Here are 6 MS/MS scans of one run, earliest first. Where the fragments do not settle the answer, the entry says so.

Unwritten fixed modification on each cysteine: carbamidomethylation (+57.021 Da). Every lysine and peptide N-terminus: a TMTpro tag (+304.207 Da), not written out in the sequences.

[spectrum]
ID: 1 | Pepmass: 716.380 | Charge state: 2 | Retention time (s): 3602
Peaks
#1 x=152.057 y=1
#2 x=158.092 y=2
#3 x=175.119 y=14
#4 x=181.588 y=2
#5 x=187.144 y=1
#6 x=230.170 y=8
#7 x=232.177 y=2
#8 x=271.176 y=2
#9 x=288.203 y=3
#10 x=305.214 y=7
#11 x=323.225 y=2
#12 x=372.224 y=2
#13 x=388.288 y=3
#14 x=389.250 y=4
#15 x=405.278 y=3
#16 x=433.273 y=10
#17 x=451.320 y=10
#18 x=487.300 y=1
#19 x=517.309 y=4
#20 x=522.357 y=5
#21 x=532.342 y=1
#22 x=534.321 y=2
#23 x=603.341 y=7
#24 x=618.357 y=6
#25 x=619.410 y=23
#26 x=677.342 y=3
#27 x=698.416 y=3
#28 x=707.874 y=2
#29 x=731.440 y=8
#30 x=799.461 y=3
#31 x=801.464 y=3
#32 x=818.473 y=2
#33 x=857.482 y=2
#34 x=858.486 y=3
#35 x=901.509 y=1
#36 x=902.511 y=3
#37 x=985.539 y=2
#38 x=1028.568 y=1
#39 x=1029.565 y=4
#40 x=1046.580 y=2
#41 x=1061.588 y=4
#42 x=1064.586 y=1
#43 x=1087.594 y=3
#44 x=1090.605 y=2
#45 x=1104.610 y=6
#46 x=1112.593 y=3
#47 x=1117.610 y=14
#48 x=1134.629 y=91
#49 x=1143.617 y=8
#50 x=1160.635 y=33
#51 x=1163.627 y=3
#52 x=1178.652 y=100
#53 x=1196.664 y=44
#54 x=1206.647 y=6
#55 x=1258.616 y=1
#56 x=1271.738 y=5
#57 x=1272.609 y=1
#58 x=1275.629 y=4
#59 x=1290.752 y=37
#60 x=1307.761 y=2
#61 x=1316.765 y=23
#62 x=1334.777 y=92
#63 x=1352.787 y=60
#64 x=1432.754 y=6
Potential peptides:
* QTS(+79.97)ITQTIR, 0.75
* QT(+79.97)SITQTIR, 0.15
The doubt is over which residue is modified.
Fragment matches for the first candidate:
175.119 → y1
288.203 → y2
389.250 → y3
517.309 → y4
618.357 → y5
731.440 → y6
433.273 → b1
534.321 → b2
158.092 → y1-NH3
271.176 → y2-NH3
372.224 → y3-NH3
901.509 → y8-H3PO4
603.341 → b3-H3PO4
1046.580 → b7-H3PO4
405.278 → a1
305.214 → tag ion

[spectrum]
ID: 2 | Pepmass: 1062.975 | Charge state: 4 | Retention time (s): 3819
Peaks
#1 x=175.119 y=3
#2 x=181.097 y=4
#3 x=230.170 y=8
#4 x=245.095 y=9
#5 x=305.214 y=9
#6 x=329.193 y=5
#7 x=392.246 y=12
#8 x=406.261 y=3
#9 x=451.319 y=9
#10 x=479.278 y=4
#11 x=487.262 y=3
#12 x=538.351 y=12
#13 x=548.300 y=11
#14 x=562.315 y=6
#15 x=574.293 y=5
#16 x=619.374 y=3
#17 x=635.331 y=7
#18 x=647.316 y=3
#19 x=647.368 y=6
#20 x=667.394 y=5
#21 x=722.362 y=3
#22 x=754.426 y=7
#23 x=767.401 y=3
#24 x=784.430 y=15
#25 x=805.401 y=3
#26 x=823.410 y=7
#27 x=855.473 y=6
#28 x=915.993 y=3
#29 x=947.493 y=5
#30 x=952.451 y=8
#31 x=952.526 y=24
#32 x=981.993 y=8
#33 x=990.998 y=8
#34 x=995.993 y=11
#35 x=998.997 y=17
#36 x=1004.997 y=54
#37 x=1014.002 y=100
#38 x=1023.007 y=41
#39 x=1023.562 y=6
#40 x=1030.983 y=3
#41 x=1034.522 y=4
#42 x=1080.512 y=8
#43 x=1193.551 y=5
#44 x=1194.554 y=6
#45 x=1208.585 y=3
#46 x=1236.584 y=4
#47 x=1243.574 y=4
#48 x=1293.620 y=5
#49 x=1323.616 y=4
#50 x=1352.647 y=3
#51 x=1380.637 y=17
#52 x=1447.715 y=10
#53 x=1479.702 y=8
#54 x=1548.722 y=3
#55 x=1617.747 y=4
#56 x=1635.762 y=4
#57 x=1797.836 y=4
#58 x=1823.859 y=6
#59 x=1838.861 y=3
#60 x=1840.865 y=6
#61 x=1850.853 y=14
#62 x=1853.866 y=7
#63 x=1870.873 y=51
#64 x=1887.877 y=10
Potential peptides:
* TNDSTEQNVSDGT(+79.97)PM(+15.99)PDSYPTTPSSTDAPTSESK, 0.35
* TNDSTEQNVSDGTPM(+15.99)PDSYPTT(+79.97)PSSTDAPTSESK, 0.20
* TNDSTEQNVSDGTPM(+15.99)PDS(+79.97)YPTTPSSTDAPTSESK, 0.10
* TNDSTEQNVSDGTPM(+15.99)PDSYPTTPSS(+79.97)TDAPTSESK, 0.10
The doubt is over which residue is modified.
Fragment matches for the first candidate:
451.319 → y1
538.351 → y2
667.394 → y3
754.426 → y4
855.473 → y5
952.526 → y6
1023.562 → y7
406.261 → b1
635.331 → b3
722.362 → b4
823.410 → b5
952.451 → b6
1080.512 → b7
1194.554 → b8
1293.620 → b9
805.401 → b5-H2O
305.214 → tag ion

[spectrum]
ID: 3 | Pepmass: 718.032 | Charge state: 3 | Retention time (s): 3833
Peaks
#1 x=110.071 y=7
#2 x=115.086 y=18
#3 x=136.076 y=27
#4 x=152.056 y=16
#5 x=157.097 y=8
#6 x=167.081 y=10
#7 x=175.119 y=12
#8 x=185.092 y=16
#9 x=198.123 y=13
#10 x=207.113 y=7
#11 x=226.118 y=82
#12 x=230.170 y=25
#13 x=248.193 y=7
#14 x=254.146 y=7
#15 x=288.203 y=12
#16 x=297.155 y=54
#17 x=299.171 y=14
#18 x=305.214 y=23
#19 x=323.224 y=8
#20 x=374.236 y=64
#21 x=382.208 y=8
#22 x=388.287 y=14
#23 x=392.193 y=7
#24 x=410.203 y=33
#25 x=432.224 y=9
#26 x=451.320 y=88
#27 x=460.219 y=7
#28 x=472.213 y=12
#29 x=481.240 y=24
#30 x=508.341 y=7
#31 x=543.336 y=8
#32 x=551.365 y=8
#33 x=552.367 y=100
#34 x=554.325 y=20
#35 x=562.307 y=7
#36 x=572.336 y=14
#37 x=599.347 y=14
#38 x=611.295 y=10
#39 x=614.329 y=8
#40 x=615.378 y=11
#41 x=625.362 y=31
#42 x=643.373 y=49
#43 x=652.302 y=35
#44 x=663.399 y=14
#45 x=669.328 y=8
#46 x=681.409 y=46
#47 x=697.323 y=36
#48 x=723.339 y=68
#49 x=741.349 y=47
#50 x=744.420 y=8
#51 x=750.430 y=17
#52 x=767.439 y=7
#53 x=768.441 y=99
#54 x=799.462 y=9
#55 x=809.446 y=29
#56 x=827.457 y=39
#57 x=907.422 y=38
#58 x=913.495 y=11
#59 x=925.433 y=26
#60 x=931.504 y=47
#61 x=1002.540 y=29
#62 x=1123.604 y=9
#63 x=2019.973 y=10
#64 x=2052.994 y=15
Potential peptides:
* S(+79.97)PTAPSPQAYSETK, 0.99
Explained intensity: 70%; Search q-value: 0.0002; Stretches of unproven order: P2-A4, P5-S6, P7-Q8
Fragment matches:
451.320 → y1
552.367 → y2
681.409 → y3
768.441 → y4
931.504 → y5
1002.540 → y6
614.329 → y8++
472.213 → b1
741.349 → b4
925.433 → b6
663.399 → y3-H2O
750.430 → y4-H2O
913.495 → y5-H2O
572.336 → b3-H3PO4
652.302 → b3-H2O
643.373 → b4-H3PO4
723.339 → b4-H2O
827.457 → b6-H3PO4
907.422 → b6-H2O
1123.604 → b9-H3PO4
157.097 → PS-CO internal
167.081 → PS-H2O internal
185.092 → PS internal
198.123 → PQ-CO internal
226.118 → PQ internal
297.155 → PQA internal
410.203 → PSPQ internal
460.219 → PQAY internal
481.240 → PSPQA internal
136.076 → imm(Y)
305.214 → tag ion

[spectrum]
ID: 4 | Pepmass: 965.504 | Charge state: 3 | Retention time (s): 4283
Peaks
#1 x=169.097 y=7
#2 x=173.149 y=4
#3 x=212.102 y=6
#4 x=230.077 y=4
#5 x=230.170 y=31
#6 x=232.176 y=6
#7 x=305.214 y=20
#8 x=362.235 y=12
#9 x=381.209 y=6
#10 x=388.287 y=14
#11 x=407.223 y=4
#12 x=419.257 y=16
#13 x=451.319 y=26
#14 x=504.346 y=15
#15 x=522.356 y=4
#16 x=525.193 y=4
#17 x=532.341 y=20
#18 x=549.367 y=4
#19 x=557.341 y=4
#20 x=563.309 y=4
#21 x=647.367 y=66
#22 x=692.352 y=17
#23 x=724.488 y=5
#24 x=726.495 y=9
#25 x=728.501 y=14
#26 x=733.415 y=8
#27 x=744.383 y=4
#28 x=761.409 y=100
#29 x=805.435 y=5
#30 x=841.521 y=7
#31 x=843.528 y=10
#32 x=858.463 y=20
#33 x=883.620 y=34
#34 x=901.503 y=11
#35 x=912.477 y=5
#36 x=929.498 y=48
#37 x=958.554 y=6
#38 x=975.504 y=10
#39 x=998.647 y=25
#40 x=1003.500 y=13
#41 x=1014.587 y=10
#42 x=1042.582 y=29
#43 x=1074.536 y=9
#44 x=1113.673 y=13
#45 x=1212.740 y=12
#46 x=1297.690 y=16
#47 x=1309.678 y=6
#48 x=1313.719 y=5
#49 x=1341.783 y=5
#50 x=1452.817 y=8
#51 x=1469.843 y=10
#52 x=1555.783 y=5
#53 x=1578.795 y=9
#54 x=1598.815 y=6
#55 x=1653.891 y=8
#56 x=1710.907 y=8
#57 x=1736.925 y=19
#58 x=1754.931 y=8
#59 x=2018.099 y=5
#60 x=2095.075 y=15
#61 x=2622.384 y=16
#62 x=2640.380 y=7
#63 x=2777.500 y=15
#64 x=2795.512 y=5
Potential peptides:
* GGIDNPAITS(+79.97)DQEVDDKK, 0.60
* GGIDNPAIT(+79.97)SDQEVDDKK, 0.35
The doubt is over which residue is modified.
Fragment matches for the first candidate:
451.319 → y1
883.620 → y2
998.647 → y3
1113.673 → y4
557.341 → y4++
1212.740 → y5
1341.783 → y6
1469.843 → y7
362.235 → b1
419.257 → b2
532.341 → b3
647.367 → b4
761.409 → b5
858.463 → b6
929.498 → b7
1042.582 → b8
1452.817 → y7-NH3
1653.891 → y9-H3PO4
1754.931 → y10-H3PO4
744.383 → b5-NH3
912.477 → b7-NH3
504.346 → a3
733.415 → a5
901.503 → a7
1014.587 → a8
169.097 → PA internal
212.102 → NP internal
230.077 → DN internal
305.214 → tag ion

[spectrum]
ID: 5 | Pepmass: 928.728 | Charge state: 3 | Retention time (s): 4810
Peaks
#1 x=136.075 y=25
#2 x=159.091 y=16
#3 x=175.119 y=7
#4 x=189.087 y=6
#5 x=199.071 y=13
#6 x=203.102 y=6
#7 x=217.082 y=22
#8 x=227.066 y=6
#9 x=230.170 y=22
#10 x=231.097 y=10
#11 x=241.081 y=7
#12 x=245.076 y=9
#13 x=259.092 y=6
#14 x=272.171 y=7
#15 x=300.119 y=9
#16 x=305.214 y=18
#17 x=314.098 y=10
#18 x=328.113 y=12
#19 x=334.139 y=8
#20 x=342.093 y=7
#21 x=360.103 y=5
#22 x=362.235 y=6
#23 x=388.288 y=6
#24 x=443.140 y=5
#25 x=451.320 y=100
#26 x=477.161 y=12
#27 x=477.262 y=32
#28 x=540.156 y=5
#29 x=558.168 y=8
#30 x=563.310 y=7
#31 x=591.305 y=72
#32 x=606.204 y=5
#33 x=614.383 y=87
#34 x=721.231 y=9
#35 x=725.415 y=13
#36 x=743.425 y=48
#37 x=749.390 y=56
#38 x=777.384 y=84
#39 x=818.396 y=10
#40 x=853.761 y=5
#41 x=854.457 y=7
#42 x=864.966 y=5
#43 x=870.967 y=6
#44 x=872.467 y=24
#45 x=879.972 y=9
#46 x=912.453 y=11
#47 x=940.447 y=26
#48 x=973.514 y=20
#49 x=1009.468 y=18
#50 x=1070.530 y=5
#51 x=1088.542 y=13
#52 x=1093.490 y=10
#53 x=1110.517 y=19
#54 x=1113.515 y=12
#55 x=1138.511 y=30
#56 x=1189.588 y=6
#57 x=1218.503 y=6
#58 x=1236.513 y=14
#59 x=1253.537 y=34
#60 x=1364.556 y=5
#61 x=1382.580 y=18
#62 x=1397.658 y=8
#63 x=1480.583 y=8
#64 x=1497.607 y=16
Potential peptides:
* GDNWYS(+79.97)EDEDTDTEEYK, 0.99
Explained intensity: 79%; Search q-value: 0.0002; Stretches of unproven order: S6-D10
Fragment matches:
451.320 → y1
614.383 → y2
743.425 → y3
872.467 → y4
973.514 → y5
1088.542 → y6
1189.588 → y7
362.235 → b1
477.262 → b2
591.305 → b3
777.384 → b4
940.447 → b5
725.415 → y3-H2O
854.457 → y4-H2O
1070.530 → y6-H2O
1009.468 → b6-H3PO4
1138.511 → b7-H3PO4
1253.537 → b8-H3PO4
1382.580 → b9-H3PO4
1497.607 → b10-H3PO4
563.310 → a3
749.390 → a4
912.453 → a5
189.087 → DT-CO internal
199.071 → DT-H2O internal
203.102 → TE-CO internal
217.082 → DT internal
227.066 → ED-H2O internal
231.097 → TE internal
241.081 → EE-H2O internal
245.076 → ED internal
259.092 → EE internal
342.093 → DED-H2O internal
360.103 → DED internal
136.075 → imm(Y)
159.091 → imm(W)
305.214 → tag ion

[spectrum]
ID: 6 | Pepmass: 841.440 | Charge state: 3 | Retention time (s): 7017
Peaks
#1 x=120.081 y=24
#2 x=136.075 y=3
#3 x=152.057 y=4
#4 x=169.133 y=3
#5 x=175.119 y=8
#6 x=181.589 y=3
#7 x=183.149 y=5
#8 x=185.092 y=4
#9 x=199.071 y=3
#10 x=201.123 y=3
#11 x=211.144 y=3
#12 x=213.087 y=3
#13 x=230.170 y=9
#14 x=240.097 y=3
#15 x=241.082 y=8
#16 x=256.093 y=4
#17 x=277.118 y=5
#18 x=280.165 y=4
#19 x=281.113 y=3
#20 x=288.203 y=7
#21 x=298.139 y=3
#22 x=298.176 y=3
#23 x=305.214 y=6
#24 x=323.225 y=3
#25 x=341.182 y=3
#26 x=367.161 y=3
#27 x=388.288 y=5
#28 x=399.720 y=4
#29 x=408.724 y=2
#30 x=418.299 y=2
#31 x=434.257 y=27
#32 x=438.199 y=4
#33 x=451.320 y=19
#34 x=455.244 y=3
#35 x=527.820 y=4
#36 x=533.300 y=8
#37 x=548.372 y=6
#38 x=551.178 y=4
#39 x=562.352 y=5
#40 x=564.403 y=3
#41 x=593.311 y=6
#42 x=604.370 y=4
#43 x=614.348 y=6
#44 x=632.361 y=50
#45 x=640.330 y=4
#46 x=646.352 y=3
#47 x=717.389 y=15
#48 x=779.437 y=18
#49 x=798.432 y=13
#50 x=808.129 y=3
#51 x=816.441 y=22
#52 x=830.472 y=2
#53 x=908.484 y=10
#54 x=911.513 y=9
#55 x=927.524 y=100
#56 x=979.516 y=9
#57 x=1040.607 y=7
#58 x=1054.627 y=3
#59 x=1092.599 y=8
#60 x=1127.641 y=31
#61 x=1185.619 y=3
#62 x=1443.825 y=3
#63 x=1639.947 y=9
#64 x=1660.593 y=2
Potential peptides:
* EPTPSIAS(+79.97)DISLPIATQELR, 0.95
Explained intensity: 58%; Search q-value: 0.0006; Stretches of unproven order: P2-T3, P4-S5, I6-I10, T16-E18
Fragment matches:
175.119 → y1
288.203 → y2
646.352 → y5
717.389 → y6
830.472 → y7
927.524 → y8
1040.607 → y9
1127.641 → y10
434.257 → b1
632.361 → b3
816.441 → b5
614.348 → b3-H2O
798.432 → b5-H2O
911.513 → b6-H2O
183.149 → LP-CO internal
185.092 → PS internal
201.123 → SI internal
211.144 → LP internal
280.165 → PSI-H2O internal
298.176 → PSI internal
640.330 → PIATQE internal
305.214 → tag ion

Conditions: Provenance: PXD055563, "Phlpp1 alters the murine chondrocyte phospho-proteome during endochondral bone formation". The sample is from Mus musculus. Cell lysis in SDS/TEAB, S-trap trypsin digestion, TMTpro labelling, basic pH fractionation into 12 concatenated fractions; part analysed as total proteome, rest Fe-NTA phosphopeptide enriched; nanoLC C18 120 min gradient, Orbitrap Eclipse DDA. Sample details: material: chondrocytes; extract: phosphopeptide enriched (Fe-NTA); fraction: 04. Digestion was done with trypsin.